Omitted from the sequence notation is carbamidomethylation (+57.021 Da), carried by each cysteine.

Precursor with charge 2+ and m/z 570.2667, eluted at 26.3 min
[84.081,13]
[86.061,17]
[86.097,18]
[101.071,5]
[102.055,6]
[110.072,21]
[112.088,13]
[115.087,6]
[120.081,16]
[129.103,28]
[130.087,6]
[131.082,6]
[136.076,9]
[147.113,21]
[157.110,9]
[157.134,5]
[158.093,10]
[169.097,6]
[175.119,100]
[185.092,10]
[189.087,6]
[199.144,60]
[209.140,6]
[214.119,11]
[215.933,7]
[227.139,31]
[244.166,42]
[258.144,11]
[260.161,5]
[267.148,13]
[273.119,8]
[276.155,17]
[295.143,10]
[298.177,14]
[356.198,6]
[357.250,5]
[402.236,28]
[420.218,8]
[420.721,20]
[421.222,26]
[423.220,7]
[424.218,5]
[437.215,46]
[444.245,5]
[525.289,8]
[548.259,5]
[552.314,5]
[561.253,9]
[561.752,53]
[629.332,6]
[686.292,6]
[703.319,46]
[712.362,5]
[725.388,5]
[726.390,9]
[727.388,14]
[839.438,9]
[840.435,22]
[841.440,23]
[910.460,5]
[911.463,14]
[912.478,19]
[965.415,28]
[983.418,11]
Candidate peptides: {"RAQMTDFDR": "high"}
Formula: C46H74N16O16S | Mass error: -0.1 ppm | Cleavages seen: 3 of 8 | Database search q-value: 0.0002 | Protein match: Large ribosomal subunit protein eL14 domain-containing protein (Esi_0118_0023, D7FI71)
Fragment ions: 101.07 [immonium Q], 112.09 [immonium R-NH3], 120.08 [immonium F], 157.11 [y1-H2O], 158.09 [y1-NH3], 175.12 [y1], 273.12 [y2-NH3], 437.22 [y3], 561.75 [precursor-NH3^2], 686.29 [b6-NH3], 703.32 [b6], 965.42 [b8], 983.42 [y8]

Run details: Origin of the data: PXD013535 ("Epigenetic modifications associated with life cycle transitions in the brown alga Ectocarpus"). The analysed material came from Ectocarpus siliculosus. Recorded for this sample: strain: Ec32; material: histones from isolated nuclei; extract: acid-extracted histones, SDS-PAGE gel band, protease digest. The digesting enzyme was trypsin. Precursors were fragmented using HCD; instrument: Q Exactive HF-X.